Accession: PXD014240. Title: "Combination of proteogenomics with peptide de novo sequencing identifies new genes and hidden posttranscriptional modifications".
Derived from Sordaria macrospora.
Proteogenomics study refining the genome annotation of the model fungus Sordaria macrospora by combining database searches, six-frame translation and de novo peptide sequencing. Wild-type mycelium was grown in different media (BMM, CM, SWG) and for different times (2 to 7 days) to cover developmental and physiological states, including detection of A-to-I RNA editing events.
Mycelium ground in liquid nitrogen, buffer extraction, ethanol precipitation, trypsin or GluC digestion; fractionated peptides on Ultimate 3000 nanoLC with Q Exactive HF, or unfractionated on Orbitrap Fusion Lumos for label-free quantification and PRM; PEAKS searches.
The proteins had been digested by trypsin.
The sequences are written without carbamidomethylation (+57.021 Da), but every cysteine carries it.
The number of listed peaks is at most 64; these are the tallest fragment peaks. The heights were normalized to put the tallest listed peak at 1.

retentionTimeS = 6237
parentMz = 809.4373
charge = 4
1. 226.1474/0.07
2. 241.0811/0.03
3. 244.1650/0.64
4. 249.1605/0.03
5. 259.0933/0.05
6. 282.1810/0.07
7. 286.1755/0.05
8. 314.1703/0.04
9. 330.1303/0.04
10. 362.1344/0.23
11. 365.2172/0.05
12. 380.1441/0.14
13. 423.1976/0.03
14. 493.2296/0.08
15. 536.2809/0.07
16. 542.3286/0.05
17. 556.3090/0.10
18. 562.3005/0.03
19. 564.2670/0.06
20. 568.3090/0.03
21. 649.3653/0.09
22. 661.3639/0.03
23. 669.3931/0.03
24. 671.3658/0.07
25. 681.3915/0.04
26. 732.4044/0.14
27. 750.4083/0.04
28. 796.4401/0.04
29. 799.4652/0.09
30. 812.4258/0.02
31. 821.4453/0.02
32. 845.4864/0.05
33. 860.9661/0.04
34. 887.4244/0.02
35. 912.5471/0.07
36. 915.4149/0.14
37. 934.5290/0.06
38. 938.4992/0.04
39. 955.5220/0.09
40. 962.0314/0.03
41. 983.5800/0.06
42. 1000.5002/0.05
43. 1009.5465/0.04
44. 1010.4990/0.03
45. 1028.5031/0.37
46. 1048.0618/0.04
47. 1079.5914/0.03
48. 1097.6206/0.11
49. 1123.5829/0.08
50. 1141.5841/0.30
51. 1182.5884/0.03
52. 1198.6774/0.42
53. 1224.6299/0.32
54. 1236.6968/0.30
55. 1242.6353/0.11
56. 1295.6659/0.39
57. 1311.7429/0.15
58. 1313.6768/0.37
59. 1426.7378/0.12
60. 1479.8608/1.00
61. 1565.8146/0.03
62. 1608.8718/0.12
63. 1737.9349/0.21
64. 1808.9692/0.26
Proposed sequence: DTYIAVDHLITALAEEPAITNALKEANIPK
ID confidence: very high
PTMs: none
Formula: C145H236N36O47
Error: +0.5 ppm
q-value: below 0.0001
Protein: Clp R domain-containing protein (SMACR_08097, A0A8S8ZQW4)
Organism: Sordaria macrospora
Precursor neutral mass: 3233.720 Da
Order taken from the database: D1-Y3, V6-H8, P17-A18, A26-I28, P29-K30
Fragment annotation: 241.0811 = int EE-18; 244.1650 = y2; 259.0933 = int EE; 282.1810 = int PAI; 286.1755 = int ITA; 314.1703 = int LAE; 330.1303 = int AEE; 362.1344 = b3-18; 380.1441 = b3; 423.1976 = int AVDH; 493.2296 = b4; 542.3286 = y5; 562.3005 = b10-18^2; 564.2670 = b5; 568.3090 = int PAITNA; 671.3658 = y6; 796.4401 = y15-17^2; 799.4652 = y7; 860.9661 = y16-17^2; 887.4244 = a8; 912.5471 = y8; 915.4149 = b8; 983.5800 = y9; 1000.5002 = a9; 1010.4990 = b9-18; 1028.5031 = b9; 1097.6206 = y10; 1123.5829 = b10-18; 1141.5841 = b10; 1198.6774 = y11; 1224.6299 = b11-18; 1242.6353 = b11; 1295.6659 = b12-18; 1311.7429 = y12; 1313.6768 = b12; 1426.7378 = b13; 1479.8608 = y14; 1608.8718 = y15; 1737.9349 = y16; 1808.9692 = y17